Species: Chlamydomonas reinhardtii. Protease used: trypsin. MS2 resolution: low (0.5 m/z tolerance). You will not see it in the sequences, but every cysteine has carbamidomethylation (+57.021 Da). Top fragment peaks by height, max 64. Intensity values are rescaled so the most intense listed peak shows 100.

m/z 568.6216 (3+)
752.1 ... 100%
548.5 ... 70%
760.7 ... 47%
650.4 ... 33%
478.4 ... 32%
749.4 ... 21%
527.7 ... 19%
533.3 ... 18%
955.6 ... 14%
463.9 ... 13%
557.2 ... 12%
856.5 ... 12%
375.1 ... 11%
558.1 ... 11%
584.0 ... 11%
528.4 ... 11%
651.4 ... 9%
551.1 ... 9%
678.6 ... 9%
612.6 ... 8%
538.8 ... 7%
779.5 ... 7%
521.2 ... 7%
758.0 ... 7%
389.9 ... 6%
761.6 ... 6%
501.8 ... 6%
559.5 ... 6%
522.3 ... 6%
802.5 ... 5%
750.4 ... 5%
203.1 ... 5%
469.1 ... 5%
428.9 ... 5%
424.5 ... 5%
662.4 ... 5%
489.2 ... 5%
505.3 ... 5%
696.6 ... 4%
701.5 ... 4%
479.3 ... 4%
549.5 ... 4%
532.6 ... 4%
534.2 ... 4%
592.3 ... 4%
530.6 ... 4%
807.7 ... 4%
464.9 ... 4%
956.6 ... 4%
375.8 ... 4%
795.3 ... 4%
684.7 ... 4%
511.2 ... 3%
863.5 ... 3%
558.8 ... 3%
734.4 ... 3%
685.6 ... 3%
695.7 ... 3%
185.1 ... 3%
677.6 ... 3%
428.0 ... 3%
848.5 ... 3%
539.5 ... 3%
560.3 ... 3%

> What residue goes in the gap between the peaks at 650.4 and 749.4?
A gap of 99.0 fits valine (V), residue mass 99.1.

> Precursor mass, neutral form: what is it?
That works out to 1702.843 Da: (m/z − 1.00728) × 3.

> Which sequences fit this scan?
#1 ALEDKVAEVVEDCVK (firm)

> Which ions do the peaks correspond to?
y5 at 650.4, y6 +V at 749.4, y6++ at 375.1, y7 +V at 848.5, y13++ at 760.7, b2 +AL at 185.1, b8 at 856.5, b8++ at 428.9, b9 +V at 955.6, b9++ at 478.4, b10++ +V at 527.7, b14++ at 779.5, y5 isotope at 651.4, y6 isotope at 750.4, b9 isotope at 956.6